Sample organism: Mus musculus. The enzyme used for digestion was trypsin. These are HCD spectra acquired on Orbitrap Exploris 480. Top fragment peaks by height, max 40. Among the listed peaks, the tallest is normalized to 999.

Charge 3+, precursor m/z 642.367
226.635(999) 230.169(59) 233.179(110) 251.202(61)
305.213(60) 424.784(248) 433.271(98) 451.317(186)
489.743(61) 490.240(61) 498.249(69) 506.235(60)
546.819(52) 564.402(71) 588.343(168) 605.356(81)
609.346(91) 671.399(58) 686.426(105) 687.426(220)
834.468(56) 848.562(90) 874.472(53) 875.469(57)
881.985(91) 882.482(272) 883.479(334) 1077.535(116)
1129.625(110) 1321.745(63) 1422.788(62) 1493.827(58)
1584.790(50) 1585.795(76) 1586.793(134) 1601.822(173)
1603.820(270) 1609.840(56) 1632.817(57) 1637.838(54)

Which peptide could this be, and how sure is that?
(+304.21)-QATVEEDQRIK(+304.21) (0.99)

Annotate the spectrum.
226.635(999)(none) 230.169(59)(none) 233.179(110)(none) 251.202(61)(none)
305.213(60)(intact tag) 424.784(248)(y4 2+) 433.271(98)(b1) 451.317(186)(y1)
489.743(61)(none) 490.240(61)(none) 498.249(69)(none) 506.235(60)(none)
546.819(52)(y6 2+) 564.402(71)(y2) 588.343(168)(none) 605.356(81)(b3)
609.346(91)(none) 671.399(58)(none) 686.426(105)(none) 687.426(220)(none)
834.468(56)(none) 848.562(90)(y4) 874.472(53)(none) 875.469(57)(none)
881.985(91)(none) 882.482(272)(none) 883.479(334)(none) 1077.535(116)(b7)
1129.625(110)(none) 1321.745(63)(none) 1422.788(62)(none) 1493.827(58)(none)
1584.790(50)(none) 1585.795(76)(none) 1586.793(134)(none) 1601.822(173)(none)
1603.820(270)(none) 1609.840(56)(none) 1632.817(57)(none) 1637.838(54)(none)

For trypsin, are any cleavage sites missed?
The enzyme failed to cut after R9, giving a count of 1.

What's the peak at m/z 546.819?
m/z 546.819, ion y6 2+, the last 6 residues (EDQRIK), charge 2+.

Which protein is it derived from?
Titin (Ttn, A2ASS6), residues 33770 to 33780.

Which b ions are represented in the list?
b1, b3 and b7.